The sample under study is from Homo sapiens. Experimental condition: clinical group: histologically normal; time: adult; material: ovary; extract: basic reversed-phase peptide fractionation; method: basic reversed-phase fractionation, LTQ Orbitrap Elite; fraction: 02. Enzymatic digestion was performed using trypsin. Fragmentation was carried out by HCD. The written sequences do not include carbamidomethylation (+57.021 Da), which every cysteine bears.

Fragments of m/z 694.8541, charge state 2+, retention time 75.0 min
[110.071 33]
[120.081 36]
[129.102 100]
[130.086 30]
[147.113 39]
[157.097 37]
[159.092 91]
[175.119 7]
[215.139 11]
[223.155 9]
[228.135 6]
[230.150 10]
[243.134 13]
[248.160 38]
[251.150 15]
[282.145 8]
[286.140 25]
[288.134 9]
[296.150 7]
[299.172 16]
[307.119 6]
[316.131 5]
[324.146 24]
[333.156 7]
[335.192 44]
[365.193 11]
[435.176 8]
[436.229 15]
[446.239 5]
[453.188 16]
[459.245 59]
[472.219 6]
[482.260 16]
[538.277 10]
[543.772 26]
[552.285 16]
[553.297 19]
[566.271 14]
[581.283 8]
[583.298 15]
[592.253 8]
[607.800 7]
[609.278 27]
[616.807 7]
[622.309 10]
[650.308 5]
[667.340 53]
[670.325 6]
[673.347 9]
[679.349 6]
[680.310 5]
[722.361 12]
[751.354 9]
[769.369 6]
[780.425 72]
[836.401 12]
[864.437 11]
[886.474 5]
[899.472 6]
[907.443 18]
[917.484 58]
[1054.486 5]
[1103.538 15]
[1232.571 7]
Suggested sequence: (+43.01)-IEWHLNAFSTK
Certainty: secure
Also possible: -
Formula: C64H93N17O18
Organism: Homo sapiens
Ion assignments: 110.071 -> immonium H; 120.081 -> immonium F; 129.102 -> a1; 130.086 -> y1-NH3; 147.113 -> y1; 157.097 -> b1; 159.092 -> immonium W; 223.155 -> internal-HL-CO; 228.135 -> internal-LN; 230.150 -> y2-H2O; 248.160 -> y2; 251.150 -> internal-HL; 286.140 -> b2; 288.134 -> internal-EW-CO; 296.150 -> internal-WH-CO; 299.172 -> internal-LNA; 316.131 -> internal-EW; 324.146 -> internal-WH; 333.156 -> internal-NAF; 335.192 -> y3; 365.193 -> internal-HLN; 435.176 -> internal-EWH-H2O; 436.229 -> internal-HLNA; 446.239 -> internal-LNAF; 453.188 -> internal-EWH; 459.245 -> y8²⁺; 472.219 -> b3; 482.260 -> y4; 543.772 -> y9-NH3²⁺; 552.285 -> y9²⁺; 553.297 -> y5; 566.271 -> internal-EWHL; 581.283 -> a4; 607.800 -> y10-H2O²⁺; 609.278 -> b4; 616.807 -> y10²⁺; 650.308 -> y6-NH3; 667.340 -> y6; 722.361 -> b5; 780.425 -> y7; 836.401 -> b6; 899.472 -> y8-H2O; 907.443 -> b7; 917.484 -> y8